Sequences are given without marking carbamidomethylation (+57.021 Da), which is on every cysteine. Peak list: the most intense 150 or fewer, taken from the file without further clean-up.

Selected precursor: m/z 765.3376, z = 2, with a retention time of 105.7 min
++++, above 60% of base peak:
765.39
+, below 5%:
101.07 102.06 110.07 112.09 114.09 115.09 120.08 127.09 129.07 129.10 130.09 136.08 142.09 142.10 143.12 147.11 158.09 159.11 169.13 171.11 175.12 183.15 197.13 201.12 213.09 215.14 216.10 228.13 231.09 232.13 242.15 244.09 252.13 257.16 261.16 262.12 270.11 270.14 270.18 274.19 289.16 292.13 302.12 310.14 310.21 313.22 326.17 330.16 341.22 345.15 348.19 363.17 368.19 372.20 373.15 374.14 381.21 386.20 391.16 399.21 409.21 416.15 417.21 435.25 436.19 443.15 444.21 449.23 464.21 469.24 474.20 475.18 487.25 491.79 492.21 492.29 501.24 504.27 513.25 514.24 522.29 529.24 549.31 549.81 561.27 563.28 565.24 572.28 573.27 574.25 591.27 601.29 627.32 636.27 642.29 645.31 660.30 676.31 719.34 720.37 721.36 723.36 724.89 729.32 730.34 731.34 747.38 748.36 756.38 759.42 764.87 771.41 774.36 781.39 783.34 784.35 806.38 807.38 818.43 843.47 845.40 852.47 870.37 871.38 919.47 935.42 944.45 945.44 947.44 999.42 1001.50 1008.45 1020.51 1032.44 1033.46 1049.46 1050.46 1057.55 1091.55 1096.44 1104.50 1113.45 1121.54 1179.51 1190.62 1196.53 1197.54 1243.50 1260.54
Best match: (fo)-IQFNESFAEM(ox)NR
Match probability: 85%
Could also be: none of these (15%)
Chemical formula: C65H96N18O23S; Calculated mass: 1528.6616 Da; Mass error: -0.7 ppm; Matched intensity: 16%; Bonds covered: 11 of 11; Source protein: Cytochrome c oxidase subunit 4 isoform 1, mitochondrial (Cox4i1, P19783); Residues: 84-95; Species: Mus musculus; Order taken from the database: none
Peak labels:
175.12 → y1
289.16 → y2
436.19 → y3
565.24 → y4
636.27 → y5
783.34 → y6
870.37 → y7
999.42 → y8
1113.45 → y9
1260.54 → y10
142.09 → b1
270.14 → b2
417.21 → b3
660.30 → b5
158.09 → y1-17
372.20 → y3-64
501.24 → y4-64
572.28 → y5-64
719.34 → y6-64
806.38 → y7-64
935.42 → y8-64
1049.46 → y9-64
1096.44 → y9-17
1196.53 → y10-64
1243.50 → y10-17
252.13 → b2-18
513.25 → b4-18
642.29 → b5-18
729.32 → b6-18
114.09 → a1
242.15 → a2
373.15 → internal FNE-18
391.16 → internal FNE
101.07 → Imm-Q
102.06 → Imm-E
112.09 → Imm-R-17
120.08 → Imm-F
784.35 → y6 M+1
807.38 → y7-64 M+1
871.38 → y7 M+1
1197.54 → y10-64 M+1

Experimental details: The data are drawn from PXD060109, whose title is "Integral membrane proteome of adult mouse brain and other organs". The sample was sourced from Mus musculus. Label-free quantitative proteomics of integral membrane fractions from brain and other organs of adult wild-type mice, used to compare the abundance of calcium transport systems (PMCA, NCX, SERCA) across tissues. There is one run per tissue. Recorded for this sample: genotype: wild type; material: skeletal muscle; extract: integral membrane fraction (carbonate-extracted); time: adult. The digesting enzyme was trypsin.